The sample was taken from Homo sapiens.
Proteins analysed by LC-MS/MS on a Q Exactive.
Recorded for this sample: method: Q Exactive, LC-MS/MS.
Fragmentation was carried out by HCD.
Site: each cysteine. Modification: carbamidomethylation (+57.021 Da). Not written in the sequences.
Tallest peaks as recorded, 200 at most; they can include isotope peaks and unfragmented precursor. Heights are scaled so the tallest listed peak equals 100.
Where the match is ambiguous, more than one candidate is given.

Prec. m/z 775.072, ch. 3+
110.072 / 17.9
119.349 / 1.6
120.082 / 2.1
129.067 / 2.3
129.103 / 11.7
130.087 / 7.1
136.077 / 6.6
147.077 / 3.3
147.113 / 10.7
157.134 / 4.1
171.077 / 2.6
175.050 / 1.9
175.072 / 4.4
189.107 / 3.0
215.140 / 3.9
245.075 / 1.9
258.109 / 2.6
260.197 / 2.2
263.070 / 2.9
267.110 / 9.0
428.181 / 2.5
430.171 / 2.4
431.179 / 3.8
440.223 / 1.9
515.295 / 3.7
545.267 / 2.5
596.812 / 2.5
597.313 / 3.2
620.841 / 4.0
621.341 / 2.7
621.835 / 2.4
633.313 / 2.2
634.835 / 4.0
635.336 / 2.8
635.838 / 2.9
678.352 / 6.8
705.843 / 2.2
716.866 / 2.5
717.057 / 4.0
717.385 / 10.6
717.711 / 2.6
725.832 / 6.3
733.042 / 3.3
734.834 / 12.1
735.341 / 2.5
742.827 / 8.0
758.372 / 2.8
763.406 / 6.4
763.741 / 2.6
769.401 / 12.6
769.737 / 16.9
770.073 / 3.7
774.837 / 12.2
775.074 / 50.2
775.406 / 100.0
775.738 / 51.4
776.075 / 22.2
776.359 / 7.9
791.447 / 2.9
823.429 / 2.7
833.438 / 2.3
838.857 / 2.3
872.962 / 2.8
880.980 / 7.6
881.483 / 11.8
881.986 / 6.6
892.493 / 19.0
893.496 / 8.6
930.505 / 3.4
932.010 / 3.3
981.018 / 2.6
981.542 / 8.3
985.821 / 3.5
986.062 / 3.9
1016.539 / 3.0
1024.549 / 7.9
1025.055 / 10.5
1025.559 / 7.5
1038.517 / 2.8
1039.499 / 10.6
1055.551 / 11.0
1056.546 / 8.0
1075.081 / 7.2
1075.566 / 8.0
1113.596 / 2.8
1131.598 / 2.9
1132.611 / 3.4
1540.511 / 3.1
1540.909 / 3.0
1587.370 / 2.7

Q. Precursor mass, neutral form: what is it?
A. 2322.194 Da, the result of (m/z minus 1.00728) times 3.

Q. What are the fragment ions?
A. 147.11 y1, 515.30 y4, 678.35 y5, 791.45 y6, 892.49 y7, 1055.55 y8, 596.81 y9 2+, 880.98 y14 2+, 930.51 y15 2+, 981.02 y16 2+, 1024.55 y17 2+, 1075.08 y18 2+, 717.06 y18 3+, 175.07 b2, 1131.60 b11, 634.84 b12 2+, 823.43 b15 2+, 129.10 y1-H2O, 130.09 y1-NH3, 1038.52 y8-NH3, 258.11 b3-H2O, 545.27 b6-H2O, 1113.60 b11-H2O, 758.37 b14-NH3 2+, 147.08 a2, 769.40 prec-NH3 3+, 775.07 prec 3+, 215.14 internal IT, 110.07 imm(H), 136.08 imm(Y), 597.31 y9 2+ isotope, 635.34 b12 2+ isotope, 635.84 b12 2+ 2nd isotope, 769.74 prec-NH3 3+ isotope, 770.07 prec-NH3 3+ 2nd isotope, 775.41 prec 3+ isotope, 775.74 prec 3+ 2nd isotope, 776.08 prec 3+ 3rd isotope, 881.48 y14 2+ isotope, 881.99 y14 2+ 2nd isotope, 893.50 y7 isotope, 1025.06 y17 2+ isotope, 1025.56 y17 2+ 2nd isotope, 1056.55 y8 isotope, 1132.61 b11 isotope

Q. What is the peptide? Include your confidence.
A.
1. SSTSTVPRITTHYTIYPRDK - 0.99